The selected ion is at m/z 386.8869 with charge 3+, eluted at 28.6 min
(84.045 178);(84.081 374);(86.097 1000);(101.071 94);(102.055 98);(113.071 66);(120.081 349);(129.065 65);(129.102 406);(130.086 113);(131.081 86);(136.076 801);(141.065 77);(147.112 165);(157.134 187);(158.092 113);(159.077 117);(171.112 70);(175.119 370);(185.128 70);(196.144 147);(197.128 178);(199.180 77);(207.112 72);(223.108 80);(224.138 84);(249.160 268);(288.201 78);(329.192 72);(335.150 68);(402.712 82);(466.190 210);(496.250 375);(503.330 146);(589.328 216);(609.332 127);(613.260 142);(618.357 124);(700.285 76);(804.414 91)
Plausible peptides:
* QLLGEDTVRK, probability 0.90
Molecular formula: C49H87N15O17 | Theoretical neutral mass: 1157.6404 Da | Explained intensity: 39% | Cleavages seen: 4 of 9 | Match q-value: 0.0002 | Measured neutral mass: 1157.639 Da | Residues whose order the peaks leave open: Q1-L3, G4-E5, T7-R9
Annotation: 86.097 = imm. L/I; 129.102 = y1-H2O; 84.081 = imm. K-NH3; 84.045 = imm. E-H2O; 147.112 = y1; 503.330 = y4; 618.357 = y5; 130.086 = y1-NH3; 102.055 = imm. E; 101.071 = a1; 804.414 = y7; 224.138 = b2-H2O; 402.712 = y7++

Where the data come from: The sample originates from Dreissena polymorpha. Proteolysis was carried out with trypsin. Data were collected on Q Exactive.